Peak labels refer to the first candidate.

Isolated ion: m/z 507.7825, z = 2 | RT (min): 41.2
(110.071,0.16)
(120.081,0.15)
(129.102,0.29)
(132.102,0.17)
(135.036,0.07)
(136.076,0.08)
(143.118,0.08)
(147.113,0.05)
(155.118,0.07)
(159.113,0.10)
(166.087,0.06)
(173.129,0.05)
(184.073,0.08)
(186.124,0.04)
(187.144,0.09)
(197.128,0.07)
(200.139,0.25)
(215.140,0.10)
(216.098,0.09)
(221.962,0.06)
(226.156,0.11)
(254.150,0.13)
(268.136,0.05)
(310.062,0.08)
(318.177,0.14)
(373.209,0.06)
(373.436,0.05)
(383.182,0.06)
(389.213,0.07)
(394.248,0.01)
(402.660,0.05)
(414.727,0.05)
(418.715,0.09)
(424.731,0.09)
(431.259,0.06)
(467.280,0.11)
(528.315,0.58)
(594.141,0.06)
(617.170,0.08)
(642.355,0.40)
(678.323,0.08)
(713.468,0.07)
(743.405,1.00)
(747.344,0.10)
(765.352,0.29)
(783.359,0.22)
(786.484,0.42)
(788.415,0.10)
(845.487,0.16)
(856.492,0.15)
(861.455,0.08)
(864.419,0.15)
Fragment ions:
| m/z | ion |
|---|---|
| 147.113 | y1 |
| 318.177 | y3 |
| 431.259 | y4 |
| 528.315 | y5 |
| 642.355 | y6 |
| 743.405 | y7 |
| 856.492 | y8 |
| 373.209 | b4 |
| 129.102 | y1-H2O |
| 186.124 | y2-H2O |
| 254.150 | b3-H2O |
Best candidate: GTITNPINGK
Match confidence: confident, 99%
Monoisotopic mass: 1013.5506 Da
Precursor mass error: -0.1 ppm
Intensity explained: 40%

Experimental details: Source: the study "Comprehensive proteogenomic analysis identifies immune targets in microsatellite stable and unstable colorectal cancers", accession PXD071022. This sample is of Homo sapiens origin. Experimental condition: material: primary tumor tissue (colon); clinical group: colorectal adenocarcinoma; extract: HLA class I peptides (W6/32 immunoprecipitation). The workflow contained no protease digestion step. MS/MS acquired on Orbitrap Ascend.